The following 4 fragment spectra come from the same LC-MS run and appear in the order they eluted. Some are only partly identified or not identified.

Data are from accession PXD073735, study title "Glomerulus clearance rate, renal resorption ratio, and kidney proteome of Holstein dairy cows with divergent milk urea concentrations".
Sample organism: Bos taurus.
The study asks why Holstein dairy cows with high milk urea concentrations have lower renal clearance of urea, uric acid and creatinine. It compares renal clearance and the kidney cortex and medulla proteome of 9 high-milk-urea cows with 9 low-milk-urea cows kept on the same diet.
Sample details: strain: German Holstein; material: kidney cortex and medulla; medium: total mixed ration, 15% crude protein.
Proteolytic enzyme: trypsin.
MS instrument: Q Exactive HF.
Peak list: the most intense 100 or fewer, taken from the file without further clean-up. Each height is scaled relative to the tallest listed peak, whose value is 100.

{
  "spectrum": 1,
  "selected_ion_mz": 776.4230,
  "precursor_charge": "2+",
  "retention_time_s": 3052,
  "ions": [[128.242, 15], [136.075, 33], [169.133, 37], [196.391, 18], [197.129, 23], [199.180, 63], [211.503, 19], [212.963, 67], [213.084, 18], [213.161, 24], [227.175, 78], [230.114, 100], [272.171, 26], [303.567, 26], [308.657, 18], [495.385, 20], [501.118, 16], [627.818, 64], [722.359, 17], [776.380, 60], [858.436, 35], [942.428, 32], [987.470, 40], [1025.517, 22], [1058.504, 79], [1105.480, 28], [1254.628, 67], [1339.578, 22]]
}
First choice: LIAPVAEEETRIPN
Confidence: 0.90
Calculated monoisotopic mass: 1550.8304 Da; Share of listed intensity explained: 57%; Precursor neutral mass: 1550.831 Da; Termini: one end was not made by the enzyme; Residues the ladder does not order: P4-V5, E8-I12, P13-N14
Identified fragments: 230.114 [y2]; 1058.504 [y9]; 227.175 [b2]; 1254.628 [y11]; 627.818 [y11^2+]; 199.180 [a2]; 987.470 [y8]; 169.133 [int PV-28]; 858.436 [y7]; 197.129 [int PV]; 213.084 [y2-17]

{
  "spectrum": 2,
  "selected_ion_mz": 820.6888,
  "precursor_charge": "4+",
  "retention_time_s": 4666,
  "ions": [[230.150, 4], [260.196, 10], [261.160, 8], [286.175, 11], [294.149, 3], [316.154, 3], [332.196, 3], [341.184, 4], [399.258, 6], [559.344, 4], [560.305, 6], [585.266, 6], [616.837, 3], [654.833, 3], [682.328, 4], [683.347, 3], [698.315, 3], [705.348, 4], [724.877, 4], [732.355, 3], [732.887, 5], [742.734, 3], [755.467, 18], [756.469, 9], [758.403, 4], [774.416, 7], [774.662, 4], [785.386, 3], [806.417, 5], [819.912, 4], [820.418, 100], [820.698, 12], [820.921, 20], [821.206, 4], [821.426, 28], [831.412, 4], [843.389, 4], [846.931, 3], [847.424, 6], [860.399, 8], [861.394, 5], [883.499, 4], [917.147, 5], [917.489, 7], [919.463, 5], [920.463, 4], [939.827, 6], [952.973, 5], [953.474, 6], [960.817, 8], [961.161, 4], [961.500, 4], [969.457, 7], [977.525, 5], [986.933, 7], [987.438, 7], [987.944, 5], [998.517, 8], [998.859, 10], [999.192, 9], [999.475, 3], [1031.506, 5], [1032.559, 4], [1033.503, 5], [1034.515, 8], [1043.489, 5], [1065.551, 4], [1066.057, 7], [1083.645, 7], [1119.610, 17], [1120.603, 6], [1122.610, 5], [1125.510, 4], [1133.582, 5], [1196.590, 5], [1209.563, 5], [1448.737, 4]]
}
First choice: SVVLM(ox)SHLGRPDGVPMPDKYSLQPVAVELK isolated at M+1
Confidence: 0.80
Also possible: another sequence or form (0.20)
Precursor neutral mass: 3278.726 Da (M+1 peak)
Identified fragments: 755.467 [y7]; 286.175 [b3]; 260.196 [y2]; 998.859 [y27^3+ isotope]; 756.469 [y7 isotope]; 999.192 [y27^3+ 2nd isotope]; 998.517 [y27^3+]; 960.817 [y26^3+]; 1083.645 [y10]; 953.474 [b18^2+ isotope]; 399.258 [b4]; 977.525 [y18-17^2+]; 732.887 [b14^2+]; 952.973 [b18^2+]; 559.344 [y5]; 961.161 [y26^3+ isotope]; 961.500 [y26^3+ 2nd isotope]; 341.184 [int PDK]; 654.833 [b12^2+]; 846.931 [b16^2+]; 683.347 [b13^2+]

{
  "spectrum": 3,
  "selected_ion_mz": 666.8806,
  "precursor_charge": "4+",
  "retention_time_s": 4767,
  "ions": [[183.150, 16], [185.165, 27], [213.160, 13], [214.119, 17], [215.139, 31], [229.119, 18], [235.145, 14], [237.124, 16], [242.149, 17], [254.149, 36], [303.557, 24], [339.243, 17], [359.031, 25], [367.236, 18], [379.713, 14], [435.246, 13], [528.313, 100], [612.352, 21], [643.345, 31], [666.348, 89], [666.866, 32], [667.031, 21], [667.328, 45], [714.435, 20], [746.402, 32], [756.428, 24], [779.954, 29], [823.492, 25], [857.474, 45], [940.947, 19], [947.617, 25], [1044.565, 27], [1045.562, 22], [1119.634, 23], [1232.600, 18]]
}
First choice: KTLIANDGTSLGVGLPVGITIDPINGK isolated at M+1
Confidence: 0.60
Also possible: another sequence or form (0.40)
Precursor neutral mass: 2663.493 Da (M+1 peak)
Identified fragments: 528.313 [y5]; 857.474 [y8]; 254.149 [int PVG]; 643.345 [y6]; 823.492 [y17-17^2+]; 756.428 [b7]; 612.352 [y12^2+]; 367.236 [int VGLP]; 214.119 [int GVG]

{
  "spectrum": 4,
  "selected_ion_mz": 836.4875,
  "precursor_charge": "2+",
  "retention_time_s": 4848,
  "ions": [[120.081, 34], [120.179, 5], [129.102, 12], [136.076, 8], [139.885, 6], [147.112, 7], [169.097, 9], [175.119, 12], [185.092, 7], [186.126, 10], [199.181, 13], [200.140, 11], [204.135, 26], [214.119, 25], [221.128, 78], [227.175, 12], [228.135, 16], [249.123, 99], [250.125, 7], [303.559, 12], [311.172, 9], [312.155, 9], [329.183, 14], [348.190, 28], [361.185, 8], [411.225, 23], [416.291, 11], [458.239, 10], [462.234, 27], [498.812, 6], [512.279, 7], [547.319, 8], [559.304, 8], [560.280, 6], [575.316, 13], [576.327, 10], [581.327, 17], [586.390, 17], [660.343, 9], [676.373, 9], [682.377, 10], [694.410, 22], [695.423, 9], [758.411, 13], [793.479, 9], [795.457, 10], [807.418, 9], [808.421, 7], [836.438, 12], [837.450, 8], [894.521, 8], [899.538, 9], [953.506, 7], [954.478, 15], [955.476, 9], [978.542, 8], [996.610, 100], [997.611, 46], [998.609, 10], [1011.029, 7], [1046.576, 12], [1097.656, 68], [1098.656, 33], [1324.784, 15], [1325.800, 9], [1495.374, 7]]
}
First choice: TFVNITPAE(me)VGILVGK
Confidence: 0.85
Also possible: another sequence or form (0.15)
Calculated monoisotopic mass: 1670.9607 Da; Share of listed intensity explained: 72%; Precursor neutral mass: 1670.960 Da; Residues the ladder does not order: T1-F2, P7-V10, G11-I12, L13-V14
Identified fragments: 996.610 [y10]; 249.123 [b2]; 221.128 [a2]; 1097.656 [y11]; 997.611 [y10 isotope]; 120.081 [imm F]; 1098.656 [y11 isotope]; 348.190 [b3]; 462.234 [b4]; 204.135 [y2]; 214.119 [int VN]; 411.225 [int PAE(me)V]; 581.327 [int PAE(me)VGI]; 586.390 [y6]; 228.135 [int NI]; 1324.784 [y13]; 329.183 [int NIT]; 575.316 [b5]; 199.181 [int IL-28]; 227.175 [int IL]; 129.102 [y1-18]; 416.291 [y4]; 200.140 [int NI-28]; 998.609 [y10 2nd isotope]; 676.373 [b6]; 169.097 [int PA]; 312.155 [int PAE(me)]; 311.172 [int NIT-18]; 361.185 [int FVN]; 250.125 [b2 isotope]; 147.112 [y1]; 498.812 [y10^2+]